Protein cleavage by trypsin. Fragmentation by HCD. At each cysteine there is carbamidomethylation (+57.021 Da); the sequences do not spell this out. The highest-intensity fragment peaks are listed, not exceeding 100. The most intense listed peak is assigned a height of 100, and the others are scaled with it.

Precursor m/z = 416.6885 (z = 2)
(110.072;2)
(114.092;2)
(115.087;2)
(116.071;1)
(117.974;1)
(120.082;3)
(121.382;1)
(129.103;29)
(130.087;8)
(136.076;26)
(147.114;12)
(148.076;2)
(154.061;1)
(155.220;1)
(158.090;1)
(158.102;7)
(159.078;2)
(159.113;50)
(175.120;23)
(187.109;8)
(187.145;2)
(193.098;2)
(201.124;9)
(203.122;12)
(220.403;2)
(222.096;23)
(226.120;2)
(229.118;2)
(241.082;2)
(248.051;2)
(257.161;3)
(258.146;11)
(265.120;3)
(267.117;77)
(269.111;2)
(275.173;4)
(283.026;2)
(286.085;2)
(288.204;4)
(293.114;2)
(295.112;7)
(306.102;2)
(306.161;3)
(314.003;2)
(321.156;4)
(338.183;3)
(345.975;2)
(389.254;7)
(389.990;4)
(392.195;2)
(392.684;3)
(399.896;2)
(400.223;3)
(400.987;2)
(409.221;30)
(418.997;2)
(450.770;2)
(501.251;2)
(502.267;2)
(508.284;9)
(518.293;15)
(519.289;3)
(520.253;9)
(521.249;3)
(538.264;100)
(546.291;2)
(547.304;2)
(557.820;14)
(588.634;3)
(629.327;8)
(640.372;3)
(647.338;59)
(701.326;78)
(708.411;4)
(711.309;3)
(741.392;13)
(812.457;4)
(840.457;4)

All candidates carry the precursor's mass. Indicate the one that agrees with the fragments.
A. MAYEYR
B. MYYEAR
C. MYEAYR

The answer is C, MYEAYR. Matched b and y ions per candidate: 3 for A, 4 for B and 6 for C.

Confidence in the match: 99%
Explained peaks:
m/z 175.120: y1
m/z 338.183: y2
m/z 409.221: y3
m/z 538.264: y4
m/z 701.326: y5
m/z 295.112: b2
m/z 158.090: y1-NH3
m/z 321.156: y2-NH3
m/z 392.195: y3-NH3
m/z 520.253: y4-H2O
m/z 267.117: a2
m/z 265.120: internal YE-CO
m/z 293.114: internal YE
m/z 136.076: imm. Y